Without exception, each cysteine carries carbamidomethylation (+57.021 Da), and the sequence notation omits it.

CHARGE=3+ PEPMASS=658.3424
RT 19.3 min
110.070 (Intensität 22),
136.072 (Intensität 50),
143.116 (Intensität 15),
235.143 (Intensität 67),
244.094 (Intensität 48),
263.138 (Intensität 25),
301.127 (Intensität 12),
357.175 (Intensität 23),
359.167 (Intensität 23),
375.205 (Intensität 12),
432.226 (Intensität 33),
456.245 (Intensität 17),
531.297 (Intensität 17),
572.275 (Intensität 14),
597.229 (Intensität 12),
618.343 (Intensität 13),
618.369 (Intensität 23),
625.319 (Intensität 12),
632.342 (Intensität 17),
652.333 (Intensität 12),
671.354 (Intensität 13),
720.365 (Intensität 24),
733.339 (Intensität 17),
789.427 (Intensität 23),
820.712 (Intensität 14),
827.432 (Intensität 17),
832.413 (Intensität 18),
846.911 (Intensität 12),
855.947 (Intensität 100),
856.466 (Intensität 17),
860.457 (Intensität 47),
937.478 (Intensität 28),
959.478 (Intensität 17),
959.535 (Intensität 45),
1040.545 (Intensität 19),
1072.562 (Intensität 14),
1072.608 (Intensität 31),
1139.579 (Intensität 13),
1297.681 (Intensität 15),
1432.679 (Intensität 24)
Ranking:
#1 VYGTIYHVNHGNPFNLK (99%)
Modified residues: none | Chemical formula: C92H133N25O24 | Calculated mass: 1971.9955 Da | Precursor error: +5.0 ppm | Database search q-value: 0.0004 | Protein: Glycine N-acyltransferase (Glyat, Q5PQT3) | Precursor neutral mass: 1972.005 Da
Marked peaks:
| m/z | ion |
|---|---|
| 110.070 | immonium H |
| 235.143 | a2 |
| 263.138 | b2 |
| 375.205 | int(FNL) |
| 618.369 | y5 |
| 625.319 | y16^3+ |
| 652.333 | precursor-H2O^3+ |
| 720.365 | y12^2+ |
| 789.427 | y7 |
| 827.432 | y14^2+ |
| 855.947 | y15^2+ |
| 937.478 | y16^2+ |
| 1040.545 | y9 |
| 1139.579 | y10 |

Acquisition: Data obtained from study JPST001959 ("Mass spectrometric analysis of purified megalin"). The biological material was derived from Rattus rattus. The sample: extract: purified megalin with co-purified proteins. The digestion used trypsin. The peptides were measured on TripleTOF 5600.